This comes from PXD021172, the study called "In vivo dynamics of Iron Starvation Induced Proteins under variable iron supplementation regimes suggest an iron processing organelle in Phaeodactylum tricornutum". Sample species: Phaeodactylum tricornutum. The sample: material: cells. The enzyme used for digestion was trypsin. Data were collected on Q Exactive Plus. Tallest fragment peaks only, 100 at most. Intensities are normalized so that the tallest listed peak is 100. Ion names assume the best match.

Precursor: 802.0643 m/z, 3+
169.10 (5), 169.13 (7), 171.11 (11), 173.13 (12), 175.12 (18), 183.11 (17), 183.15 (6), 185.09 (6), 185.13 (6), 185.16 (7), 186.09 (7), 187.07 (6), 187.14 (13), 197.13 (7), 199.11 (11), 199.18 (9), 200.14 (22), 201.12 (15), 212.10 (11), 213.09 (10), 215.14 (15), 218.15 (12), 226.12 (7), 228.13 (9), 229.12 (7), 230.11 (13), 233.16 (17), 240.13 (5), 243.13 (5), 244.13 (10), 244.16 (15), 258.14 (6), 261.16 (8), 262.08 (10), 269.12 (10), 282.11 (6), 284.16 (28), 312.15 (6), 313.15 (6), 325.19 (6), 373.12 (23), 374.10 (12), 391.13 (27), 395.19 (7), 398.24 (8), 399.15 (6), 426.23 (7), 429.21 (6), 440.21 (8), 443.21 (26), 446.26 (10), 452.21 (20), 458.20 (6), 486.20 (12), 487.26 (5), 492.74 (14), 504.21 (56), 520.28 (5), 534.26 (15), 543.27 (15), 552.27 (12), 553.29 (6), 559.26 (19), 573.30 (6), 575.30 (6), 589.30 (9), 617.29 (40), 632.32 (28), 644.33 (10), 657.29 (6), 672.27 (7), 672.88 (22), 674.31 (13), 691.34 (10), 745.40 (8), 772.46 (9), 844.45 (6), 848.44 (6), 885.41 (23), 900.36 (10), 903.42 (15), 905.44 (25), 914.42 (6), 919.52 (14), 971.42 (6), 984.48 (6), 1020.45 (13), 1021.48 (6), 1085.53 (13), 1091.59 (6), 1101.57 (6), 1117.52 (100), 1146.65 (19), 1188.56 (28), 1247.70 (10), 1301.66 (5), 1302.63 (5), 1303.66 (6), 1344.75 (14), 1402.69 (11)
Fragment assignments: 218.15 -> y2 | 446.26 -> y4 | 575.30 -> y5 | 632.32 -> y6 | 745.40 -> y7 | 905.44 -> y8 | 1020.45 -> y9 | 1117.52 -> y10 | 559.26 -> y10(2+) | 1188.56 -> y11 | 1402.69 -> y13 | 262.08 -> b2 | 391.13 -> b3 | 504.21 -> b4 | 617.29 -> b5 | 674.31 -> b6 | 903.42 -> b8 | 200.14 -> y2-H2O | 201.12 -> y2-NH3 | 373.12 -> b3-H2O | 440.21 -> b4-CH4SO | 486.20 -> b4-H2O | 885.41 -> b8-H2O | 984.48 -> b9-H2O | 1085.53 -> b10-H2O | 589.30 -> a5 | 169.10 -> AP internal | 171.11 -> LG internal | 185.09 -> PD-CO internal | 185.13 -> LA internal | 186.09 -> GQ internal | 187.07 -> GE internal | 187.14 -> TL-CO internal | 197.13 -> TL-H2O internal | 212.10 -> QT-H2O internal | 213.09 -> PD internal | 215.14 -> TL internal | 229.12 -> EV internal | 230.11 -> QT internal | 243.13 -> EL internal | 672.27 -> PDC[+57.0215]IGE internal
Peptide call: [+57.0215]-M[+15.9949]GELLGQTVTLAPDC[+57.0215]IGEEVAK [about even, 55%]; else M[+15.9949]GE[+57.0215]LLGQTVTLAPDC[+57.0215]IGEEVAK [less likely, 10%]